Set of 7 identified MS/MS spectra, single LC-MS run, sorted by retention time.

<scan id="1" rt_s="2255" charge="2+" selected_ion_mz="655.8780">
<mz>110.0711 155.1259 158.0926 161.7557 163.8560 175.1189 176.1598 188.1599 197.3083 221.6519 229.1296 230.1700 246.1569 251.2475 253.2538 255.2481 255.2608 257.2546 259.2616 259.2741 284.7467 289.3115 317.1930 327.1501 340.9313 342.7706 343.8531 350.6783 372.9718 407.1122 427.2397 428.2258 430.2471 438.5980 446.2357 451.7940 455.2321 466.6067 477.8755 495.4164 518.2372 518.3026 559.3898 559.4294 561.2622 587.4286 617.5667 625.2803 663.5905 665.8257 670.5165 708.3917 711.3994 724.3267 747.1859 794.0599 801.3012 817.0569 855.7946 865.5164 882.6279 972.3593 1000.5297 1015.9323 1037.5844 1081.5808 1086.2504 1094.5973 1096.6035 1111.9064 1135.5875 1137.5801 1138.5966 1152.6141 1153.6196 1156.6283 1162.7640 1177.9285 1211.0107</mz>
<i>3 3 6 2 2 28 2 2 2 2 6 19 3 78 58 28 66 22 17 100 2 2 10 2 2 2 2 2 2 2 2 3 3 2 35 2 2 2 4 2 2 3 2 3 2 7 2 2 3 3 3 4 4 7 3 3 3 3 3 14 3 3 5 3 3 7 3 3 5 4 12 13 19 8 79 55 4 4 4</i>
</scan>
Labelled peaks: 158.0926 is y1-NH3, 175.1189 is y1, 229.1296 is y2-NH3, 230.1700 is tag ion, 246.1569 is y2, 317.1930 is y3, 428.2258 is y4-H2O, 446.2357 is y4, 559.4294 is a1, 561.2622 is y5, 587.4286 is b1, 724.3267 is y6, 865.5164 is b3
Possible peptides:
#1 [TMT6plex]-K[TMT6plex]YDEAAR (0.90)
Mods: a TMT 6/10/11-plex tag on the N-terminus and a TMT 6/10/11-plex tag on K1
Elemental formula: C52[13C]8H97N13[15N]2O17
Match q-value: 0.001

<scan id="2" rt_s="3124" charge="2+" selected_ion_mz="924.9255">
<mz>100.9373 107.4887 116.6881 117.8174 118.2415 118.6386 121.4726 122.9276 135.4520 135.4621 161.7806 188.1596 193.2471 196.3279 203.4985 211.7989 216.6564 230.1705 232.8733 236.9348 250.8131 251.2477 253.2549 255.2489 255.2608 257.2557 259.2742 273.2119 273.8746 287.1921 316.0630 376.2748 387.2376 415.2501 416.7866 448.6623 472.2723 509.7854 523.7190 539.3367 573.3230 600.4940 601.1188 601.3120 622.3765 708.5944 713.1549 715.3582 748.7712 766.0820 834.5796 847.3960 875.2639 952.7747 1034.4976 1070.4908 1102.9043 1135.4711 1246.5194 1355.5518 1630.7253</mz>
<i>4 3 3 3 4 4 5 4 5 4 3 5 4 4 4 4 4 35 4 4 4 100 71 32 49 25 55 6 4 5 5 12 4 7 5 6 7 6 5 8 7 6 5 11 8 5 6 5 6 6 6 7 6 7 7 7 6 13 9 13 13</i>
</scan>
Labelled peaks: 230.1705 is tag ion, 287.1921 is b1, 376.2748 is y1, 415.2501 is b2, 472.2723 is b3, 539.3367 is y2, 573.3230 is a4, 601.3120 is b4, 622.3765 is y3-CH4SO, 715.3582 is b5, 1070.4908 is y6-CH4SO, 1246.5194 is b9-CH4SO
Possible peptides:
#1 [TMT6plex]-GQGENC[Carbamidomethyl]C[Carbamidomethyl]QM[Oxidation]YK[TMT6plex] (0.90)
Mods: a TMT 6/10/11-plex tag on the N-terminus, carbamidomethylation on C6, carbamidomethylation on C7, oxidation on M9 and a TMT 6/10/11-plex tag on K11
Elemental formula: C69[13C]8H123N19[15N]2O25S3
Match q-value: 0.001

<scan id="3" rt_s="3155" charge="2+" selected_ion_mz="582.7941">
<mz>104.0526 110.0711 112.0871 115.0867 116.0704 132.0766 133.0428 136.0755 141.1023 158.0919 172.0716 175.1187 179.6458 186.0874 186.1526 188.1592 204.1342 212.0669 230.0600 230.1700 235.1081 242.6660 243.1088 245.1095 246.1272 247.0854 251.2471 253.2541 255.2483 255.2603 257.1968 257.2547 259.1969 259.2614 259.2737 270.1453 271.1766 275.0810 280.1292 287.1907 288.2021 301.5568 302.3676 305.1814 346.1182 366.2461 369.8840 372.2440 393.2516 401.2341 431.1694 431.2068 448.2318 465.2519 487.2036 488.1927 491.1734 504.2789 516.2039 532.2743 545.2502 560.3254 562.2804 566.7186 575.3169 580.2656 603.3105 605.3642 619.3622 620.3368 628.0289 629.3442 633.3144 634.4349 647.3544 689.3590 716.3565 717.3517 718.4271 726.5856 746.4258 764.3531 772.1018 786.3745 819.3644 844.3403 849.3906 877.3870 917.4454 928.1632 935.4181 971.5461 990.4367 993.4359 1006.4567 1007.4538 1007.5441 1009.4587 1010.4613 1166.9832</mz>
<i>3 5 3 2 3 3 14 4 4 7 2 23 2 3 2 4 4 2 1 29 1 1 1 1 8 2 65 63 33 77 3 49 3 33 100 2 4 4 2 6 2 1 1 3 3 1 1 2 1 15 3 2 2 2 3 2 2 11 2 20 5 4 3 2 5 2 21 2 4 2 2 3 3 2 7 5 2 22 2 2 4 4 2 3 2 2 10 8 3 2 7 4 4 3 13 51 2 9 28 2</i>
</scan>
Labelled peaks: 104.0526 is immonium M, 112.0871 is immonium R-NH3, 133.0428 is immonium C(cam), 158.0919 is y1-NH3, 175.1187 is y1, 230.1700 is tag ion, 259.1969 is a1, 271.1766 is y2-NH3, 287.1907 is b1, 288.2021 is y2, 401.2341 is b2, 431.2068 is y3-NH3, 448.2318 is y3, 504.2789 is a3, 532.2743 is b3, 545.2502 is y4-NH3, 562.2804 is y4, 575.3169 is a4, 603.3105 is b4, 633.3144 is y5, 689.3590 is a5, 717.3517 is b5, 764.3531 is y6, 849.3906 is a6, 877.3870 is b6
Possible peptides:
#1 [TMT6plex]-GNMANC[Carbamidomethyl]IR (0.99)
Mods: a TMT 6/10/11-plex tag on the N-terminus and carbamidomethylation on C6
Elemental formula: C43[13C]4H82N15[15N]O14S2
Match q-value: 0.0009

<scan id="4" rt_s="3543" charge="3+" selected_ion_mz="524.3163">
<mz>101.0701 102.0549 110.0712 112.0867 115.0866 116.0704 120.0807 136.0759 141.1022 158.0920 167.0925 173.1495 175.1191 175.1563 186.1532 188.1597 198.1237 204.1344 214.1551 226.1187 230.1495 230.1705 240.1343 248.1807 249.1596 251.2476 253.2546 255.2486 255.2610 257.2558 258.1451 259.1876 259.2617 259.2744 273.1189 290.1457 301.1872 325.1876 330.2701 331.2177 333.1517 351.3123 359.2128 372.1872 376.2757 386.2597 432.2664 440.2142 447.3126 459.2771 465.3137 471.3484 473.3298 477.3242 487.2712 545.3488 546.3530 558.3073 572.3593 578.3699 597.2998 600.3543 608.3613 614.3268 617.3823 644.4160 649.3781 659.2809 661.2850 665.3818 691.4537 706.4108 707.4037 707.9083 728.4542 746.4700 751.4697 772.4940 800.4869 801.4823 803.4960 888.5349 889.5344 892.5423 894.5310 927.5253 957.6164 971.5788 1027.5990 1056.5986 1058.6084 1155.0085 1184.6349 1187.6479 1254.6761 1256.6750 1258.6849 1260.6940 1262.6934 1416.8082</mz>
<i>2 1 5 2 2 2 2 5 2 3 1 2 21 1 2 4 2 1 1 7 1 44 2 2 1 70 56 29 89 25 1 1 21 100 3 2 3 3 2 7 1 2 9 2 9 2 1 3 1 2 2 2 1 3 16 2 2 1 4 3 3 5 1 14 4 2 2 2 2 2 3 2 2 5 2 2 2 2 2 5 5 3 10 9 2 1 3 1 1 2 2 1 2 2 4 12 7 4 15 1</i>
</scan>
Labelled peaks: 101.0701 is immonium Q, 102.0549 is immonium E, 112.0867 is immonium R-NH3, 158.0920 is y1-NH3, 175.1191 is y1, 230.1705 is tag ion, 273.1189 is y2-NH3, 290.1457 is y2, 331.2177 is a1, 359.2128 is b1, 372.1872 is y3-NH3, 459.2771 is a2, 487.2712 is b2, 572.3593 is a3, 597.2998 is y5-NH3, 600.3543 is b3, 614.3268 is y5, 957.6164 is b4, 971.5788 is y6
Possible peptides:
#1 [TMT6plex]-EQIK[TMT6plex]PQVDR (0.90)
Mods: a TMT 6/10/11-plex tag on the N-terminus and a TMT 6/10/11-plex tag on K4
Elemental formula: C63[13C]8H121N17[15N]2O20
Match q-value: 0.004

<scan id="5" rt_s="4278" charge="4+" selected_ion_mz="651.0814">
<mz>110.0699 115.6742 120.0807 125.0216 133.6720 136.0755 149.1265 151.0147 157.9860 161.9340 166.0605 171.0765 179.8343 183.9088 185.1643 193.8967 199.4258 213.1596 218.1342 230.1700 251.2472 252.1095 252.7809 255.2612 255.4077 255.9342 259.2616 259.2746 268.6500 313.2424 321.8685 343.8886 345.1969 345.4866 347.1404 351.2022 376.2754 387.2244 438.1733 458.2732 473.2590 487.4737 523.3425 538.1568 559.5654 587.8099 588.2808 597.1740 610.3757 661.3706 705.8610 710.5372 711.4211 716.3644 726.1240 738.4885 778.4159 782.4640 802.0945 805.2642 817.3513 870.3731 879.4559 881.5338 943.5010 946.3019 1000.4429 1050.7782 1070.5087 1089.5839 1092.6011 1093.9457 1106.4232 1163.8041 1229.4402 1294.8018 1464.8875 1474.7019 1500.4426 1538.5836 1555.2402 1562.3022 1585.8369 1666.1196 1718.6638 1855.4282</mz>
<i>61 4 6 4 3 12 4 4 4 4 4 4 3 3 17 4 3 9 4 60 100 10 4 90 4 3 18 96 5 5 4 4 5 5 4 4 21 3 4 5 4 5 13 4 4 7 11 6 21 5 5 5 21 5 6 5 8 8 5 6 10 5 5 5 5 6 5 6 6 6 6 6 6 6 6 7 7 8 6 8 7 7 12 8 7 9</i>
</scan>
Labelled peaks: 110.0699 is immonium H, 120.0807 is immonium F, 136.0755 is immonium Y, 230.1700 is tag ion, 345.1969 is b1, 376.2754 is y1, 473.2590 is b2, 523.3425 is y2, 587.8099 is b6^2+, 588.2808 is b3, 610.3757 is y3, 711.4211 is y4, 782.4640 is y5, 817.3513 is b5
Possible peptides:
#1 [TMT6plex]-DQDNDK[TMT6plex]YAHNC[Carbamidomethyl]ATSFK[TMT6plex] (0.99)
Mods: a TMT 6/10/11-plex tag on the N-terminus, a TMT 6/10/11-plex tag on K6, carbamidomethylation on C11 and a TMT 6/10/11-plex tag on K16
Elemental formula: C103[13C]12H176N27[15N]3O36S
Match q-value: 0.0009

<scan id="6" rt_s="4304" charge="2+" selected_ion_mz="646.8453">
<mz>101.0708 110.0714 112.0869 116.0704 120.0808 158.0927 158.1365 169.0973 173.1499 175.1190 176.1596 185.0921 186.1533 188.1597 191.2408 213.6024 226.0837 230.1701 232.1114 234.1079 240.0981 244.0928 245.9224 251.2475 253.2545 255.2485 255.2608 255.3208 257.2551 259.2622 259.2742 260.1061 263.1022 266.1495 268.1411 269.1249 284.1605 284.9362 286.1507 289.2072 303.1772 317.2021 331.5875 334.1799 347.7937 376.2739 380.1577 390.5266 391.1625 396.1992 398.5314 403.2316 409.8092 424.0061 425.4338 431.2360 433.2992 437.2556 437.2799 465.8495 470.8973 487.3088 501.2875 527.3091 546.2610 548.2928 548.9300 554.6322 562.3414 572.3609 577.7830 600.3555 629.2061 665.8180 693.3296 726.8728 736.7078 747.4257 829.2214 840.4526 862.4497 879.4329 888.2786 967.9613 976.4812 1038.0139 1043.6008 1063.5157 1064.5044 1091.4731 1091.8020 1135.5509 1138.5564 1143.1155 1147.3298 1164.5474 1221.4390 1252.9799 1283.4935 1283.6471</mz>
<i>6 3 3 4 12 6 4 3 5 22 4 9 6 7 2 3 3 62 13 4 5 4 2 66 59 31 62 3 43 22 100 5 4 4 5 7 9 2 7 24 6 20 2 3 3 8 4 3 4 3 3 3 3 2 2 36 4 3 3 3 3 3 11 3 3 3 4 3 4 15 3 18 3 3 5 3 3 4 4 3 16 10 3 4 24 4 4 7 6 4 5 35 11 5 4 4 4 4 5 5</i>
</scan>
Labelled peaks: 101.0708 is immonium Q, 112.0869 is immonium R-NH3, 120.0808 is immonium F, 158.0927 is y1-NH3, 175.1190 is y1, 230.1701 is tag ion, 266.1495 is int(PSV-H2O), 284.1605 is int(PSV), 286.1507 is y2-NH3, 289.2072 is a1, 303.1772 is y2, 317.2021 is b1, 391.1625 is int(FDQ), 431.2360 is y3, 501.2875 is b3, 546.2610 is y4, 572.3609 is a4, 600.3555 is b4, 693.3296 is y5, 747.4257 is b5, 862.4497 is b6, 879.4329 is y7, 976.4812 is y8
Possible peptides:
#1 [TMT6plex]-SPSVFDQQR (0.99)
Mods: a TMT 6/10/11-plex tag on the N-terminus
Elemental formula: C53[13C]4H90N15[15N]O18
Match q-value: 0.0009

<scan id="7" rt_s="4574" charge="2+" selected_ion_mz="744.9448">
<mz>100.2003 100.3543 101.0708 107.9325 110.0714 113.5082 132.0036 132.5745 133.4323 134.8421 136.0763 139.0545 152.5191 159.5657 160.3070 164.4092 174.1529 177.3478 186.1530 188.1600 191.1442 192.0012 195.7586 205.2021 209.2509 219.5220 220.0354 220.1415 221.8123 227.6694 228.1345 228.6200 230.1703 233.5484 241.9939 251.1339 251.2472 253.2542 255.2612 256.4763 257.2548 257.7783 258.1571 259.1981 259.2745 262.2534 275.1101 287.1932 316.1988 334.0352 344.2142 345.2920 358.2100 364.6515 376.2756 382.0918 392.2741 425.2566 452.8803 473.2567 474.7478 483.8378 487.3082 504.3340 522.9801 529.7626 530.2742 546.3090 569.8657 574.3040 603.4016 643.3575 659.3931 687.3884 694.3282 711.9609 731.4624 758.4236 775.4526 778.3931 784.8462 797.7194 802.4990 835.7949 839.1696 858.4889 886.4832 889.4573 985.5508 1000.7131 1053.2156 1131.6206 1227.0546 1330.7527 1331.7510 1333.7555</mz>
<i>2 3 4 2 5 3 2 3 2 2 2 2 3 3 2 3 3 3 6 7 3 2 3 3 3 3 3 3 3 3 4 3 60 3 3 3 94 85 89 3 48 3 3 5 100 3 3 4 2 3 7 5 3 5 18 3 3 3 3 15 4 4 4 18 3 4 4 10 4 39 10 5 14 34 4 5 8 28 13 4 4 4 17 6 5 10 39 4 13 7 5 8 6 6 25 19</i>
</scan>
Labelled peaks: 101.0708 is immonium Q, 230.1703 is tag ion, 259.1981 is a1, 287.1932 is b1, 344.2142 is b2, 376.2756 is y1, 473.2567 is b3, 487.3082 is y2-NH3, 504.3340 is y2, 546.3090 is a4, 574.3040 is b4, 603.4016 is y3, 659.3931 is a5, 687.3884 is b5, 731.4624 is y4, 758.4236 is b6, 802.4990 is y5, 858.4889 is a7, 886.4832 is b7, 985.5508 is b8
Possible peptides:
#1 [TMT6plex]-GGETIAQVQK[TMT6plex] (0.99)
Mods: a TMT 6/10/11-plex tag on the N-terminus and a TMT 6/10/11-plex tag on K10
Elemental formula: C59[13C]8H115N15[15N]2O20
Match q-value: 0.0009

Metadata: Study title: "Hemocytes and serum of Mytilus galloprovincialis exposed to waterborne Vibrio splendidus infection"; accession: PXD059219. Organism(s): Mytilus galloprovincialis. Hemolymph pools centrifuged into hemocytes and serum; urea/thiourea/CHAPS lysis, acetone precipitation, TCEP/IAA, trypsin digestion; TMT-10plex labelling (5 control, 5 infected), high-pH reversed-phase fractionation into 8 fractions; nanoLC-MS/MS on LTQ-Orbitrap Elite. Sample details: run type: fraction series; material: hemocytes; tmt mix: 5 control and 5 Vibrio splendidus infected pools; fraction: high pH fraction 4. The digesting enzyme was trypsin. Spectrometer: LTQ Orbitrap Elite.